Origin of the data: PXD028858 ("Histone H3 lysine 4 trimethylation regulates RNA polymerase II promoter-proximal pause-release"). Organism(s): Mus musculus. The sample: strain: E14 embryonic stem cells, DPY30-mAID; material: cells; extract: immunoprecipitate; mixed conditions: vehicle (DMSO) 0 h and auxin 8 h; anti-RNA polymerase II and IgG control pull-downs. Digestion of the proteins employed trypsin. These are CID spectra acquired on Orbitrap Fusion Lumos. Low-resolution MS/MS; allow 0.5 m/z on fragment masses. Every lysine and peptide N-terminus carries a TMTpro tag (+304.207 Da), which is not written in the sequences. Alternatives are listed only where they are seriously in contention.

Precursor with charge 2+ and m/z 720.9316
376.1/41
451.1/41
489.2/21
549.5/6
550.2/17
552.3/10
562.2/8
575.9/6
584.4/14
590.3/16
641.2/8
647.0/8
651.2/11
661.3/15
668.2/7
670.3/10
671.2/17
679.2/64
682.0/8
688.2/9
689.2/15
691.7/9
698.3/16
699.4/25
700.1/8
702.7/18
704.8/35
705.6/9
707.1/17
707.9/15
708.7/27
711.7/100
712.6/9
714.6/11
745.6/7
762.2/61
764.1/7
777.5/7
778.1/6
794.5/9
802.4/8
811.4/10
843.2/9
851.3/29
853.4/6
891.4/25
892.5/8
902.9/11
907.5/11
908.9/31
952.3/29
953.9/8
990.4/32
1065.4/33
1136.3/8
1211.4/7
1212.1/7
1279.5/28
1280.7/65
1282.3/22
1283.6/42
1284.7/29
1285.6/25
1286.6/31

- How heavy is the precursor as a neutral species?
  Result 1439.849 Da; calc: (m/z − 1.00728) × 2.

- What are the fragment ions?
  y1 (451.1), y2 (550.2), y3 (679.2), y5 (851.3), y6 (952.3), y7 (1065.4), b1 (376.1), b2 (489.2), b3 (590.3), b5 (762.2), b6 (891.4), b7 (990.4), y3-H2O (661.3), a3 (562.2), prec-H2O 2+ (711.7), b6 13C (892.5)

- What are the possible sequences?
  ALTGDEVK
Confidence: 0.99

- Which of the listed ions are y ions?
  y1, y2, y3, y5, y6 and y7.

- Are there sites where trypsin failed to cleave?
  Missed cleavages: none.